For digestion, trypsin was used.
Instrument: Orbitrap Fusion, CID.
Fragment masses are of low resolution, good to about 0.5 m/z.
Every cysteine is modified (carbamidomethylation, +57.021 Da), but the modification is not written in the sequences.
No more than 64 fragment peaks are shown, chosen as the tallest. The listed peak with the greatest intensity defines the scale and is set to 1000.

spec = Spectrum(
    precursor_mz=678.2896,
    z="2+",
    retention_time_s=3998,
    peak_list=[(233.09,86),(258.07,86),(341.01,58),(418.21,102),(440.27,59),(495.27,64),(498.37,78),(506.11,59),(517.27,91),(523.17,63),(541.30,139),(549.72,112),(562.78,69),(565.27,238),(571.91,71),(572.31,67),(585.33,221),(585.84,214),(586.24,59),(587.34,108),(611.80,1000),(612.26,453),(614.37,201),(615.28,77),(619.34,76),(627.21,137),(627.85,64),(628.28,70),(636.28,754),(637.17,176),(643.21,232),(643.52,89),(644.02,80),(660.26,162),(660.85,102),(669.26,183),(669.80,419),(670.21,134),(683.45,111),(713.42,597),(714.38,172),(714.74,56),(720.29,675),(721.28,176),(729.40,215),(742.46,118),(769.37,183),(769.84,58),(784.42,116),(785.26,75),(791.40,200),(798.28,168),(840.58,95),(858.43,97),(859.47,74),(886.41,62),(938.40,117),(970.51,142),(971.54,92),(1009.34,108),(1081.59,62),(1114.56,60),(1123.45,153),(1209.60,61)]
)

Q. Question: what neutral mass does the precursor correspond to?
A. Using (m/z − 1.00728) × 2, the mass is 1354.565 Da.

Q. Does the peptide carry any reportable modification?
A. Yes, the peptide bears oxidation on M8.

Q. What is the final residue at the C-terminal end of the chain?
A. Aspartate, written D.

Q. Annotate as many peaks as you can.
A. y2 (233.09), y4 (418.21), y5 (565.27), y6 (636.28), b4 (506.11), b6 (720.29), b7 (791.40), b8 (938.40), b9 (1009.34), b10 (1123.45), y6-NH3 (619.34), prec-H2O²⁺ (669.26), y6 M+1 (637.17), b6 M+1 (721.28)

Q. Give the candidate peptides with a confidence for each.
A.
1. FTEQDVAM[+15.9949]ANVD - almost certain, 99%

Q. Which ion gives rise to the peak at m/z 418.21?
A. You are looking at y4 at m/z 418.21, which corresponds to the last 4 residues (ANVD), charge 1+.